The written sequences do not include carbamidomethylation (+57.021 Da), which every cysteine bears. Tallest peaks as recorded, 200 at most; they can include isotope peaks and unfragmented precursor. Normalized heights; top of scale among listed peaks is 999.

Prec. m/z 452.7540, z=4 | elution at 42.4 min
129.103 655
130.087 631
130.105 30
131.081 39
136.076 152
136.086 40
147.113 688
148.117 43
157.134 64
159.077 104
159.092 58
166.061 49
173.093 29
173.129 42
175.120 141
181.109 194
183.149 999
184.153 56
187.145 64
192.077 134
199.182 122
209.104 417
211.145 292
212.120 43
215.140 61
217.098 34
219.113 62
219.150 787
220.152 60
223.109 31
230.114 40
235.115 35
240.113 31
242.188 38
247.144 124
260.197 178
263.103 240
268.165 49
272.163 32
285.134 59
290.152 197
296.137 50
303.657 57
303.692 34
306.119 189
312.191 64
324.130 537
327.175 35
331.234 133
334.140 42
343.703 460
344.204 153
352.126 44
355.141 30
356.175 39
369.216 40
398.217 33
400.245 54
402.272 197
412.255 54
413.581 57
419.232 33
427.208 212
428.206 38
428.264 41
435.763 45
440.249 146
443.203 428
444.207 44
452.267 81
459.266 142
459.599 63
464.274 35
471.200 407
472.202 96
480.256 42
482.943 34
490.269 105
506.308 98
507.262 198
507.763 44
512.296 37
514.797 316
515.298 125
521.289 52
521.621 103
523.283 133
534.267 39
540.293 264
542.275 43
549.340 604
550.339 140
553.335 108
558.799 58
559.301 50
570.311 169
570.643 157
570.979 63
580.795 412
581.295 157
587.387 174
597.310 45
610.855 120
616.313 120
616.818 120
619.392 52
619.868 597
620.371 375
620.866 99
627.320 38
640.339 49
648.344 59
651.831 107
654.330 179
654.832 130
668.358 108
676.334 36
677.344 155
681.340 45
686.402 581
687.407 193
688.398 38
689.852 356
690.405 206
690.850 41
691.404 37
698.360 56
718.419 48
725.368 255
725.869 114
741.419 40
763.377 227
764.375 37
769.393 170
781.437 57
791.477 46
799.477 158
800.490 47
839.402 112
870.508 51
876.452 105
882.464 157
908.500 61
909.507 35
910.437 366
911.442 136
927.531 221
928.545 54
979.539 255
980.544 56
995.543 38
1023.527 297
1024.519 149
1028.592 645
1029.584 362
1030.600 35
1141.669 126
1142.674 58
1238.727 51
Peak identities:
129.103	y1-H2O
130.087	y1-NH3
130.105	y1-H2O 13C
147.113	y1
148.117	y1 13C
219.150	a2
220.152	a2 13C
230.114	int(TGA)
242.188	y2-H2O
247.144	b2
260.197	y2
272.163	int(ITG)
290.152	int(FAA)
312.191	int(PIT)
324.130	int(DAH)
331.234	y3
334.140	int(FDA)
343.703	y6(2+)
344.204	y6(2+) 13C
356.175	int(HFA)
369.216	int(PITG)
398.217	int(IHF)
400.245	y7(2+)
402.272	y4
413.581	y12(3+)
427.208	int(HFAA)
435.763	y8(2+)
440.249	int(PITGA)
459.266	y13(3+)
459.599	y13(3+) 13C
464.274	y9(2+)
471.200	int(FDAH)
472.202	int(FDAH) 13C
482.943	y14(3+)
514.797	y10(2+)
515.298	y10(2+) 13C
521.289	y15(3+)
549.340	y5
550.339	y5 13C
553.335	int(PITGAI)
570.311	y16(3+)
570.643	y16(3+) 13C
570.979	y16(3+) 13C2
610.855	y12-H2O(2+)
619.868	y12(2+)
620.371	y12(2+) 13C
686.402	y6
687.407	y6 13C
688.398	y13(2+)
781.437	y15(2+)
799.477	y7
1028.592	y10
1141.669	y11
1142.674	y11 13C
1238.727	y12
Proposed peptides:
1) VFDAHPITGAIHFAALK	secure, 99%
Mods: none
Molecular formula: C86H130N22O21
Monoisotopic mass: 1806.9781 Da
Intensity explained: 48%
Backbone bonds with an ion: 16 of 16
Precursor neutral mass: 1806.987 Da

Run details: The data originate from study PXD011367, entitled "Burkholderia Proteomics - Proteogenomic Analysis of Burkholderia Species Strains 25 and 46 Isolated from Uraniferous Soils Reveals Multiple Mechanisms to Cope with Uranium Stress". Origin (species): Burkholderia sp. H5.7(2011). Experimental condition: strain: SRS-46; genome: SAMN08567954; material: cells; treatment: untreated (no uranium); dose: 0 µM uranium; time: 1 day; medium: 4 M medium with 0.04% yeast extract. The protein sample was treated with trypsin for digestion. MS/MS acquired on Q Exactive.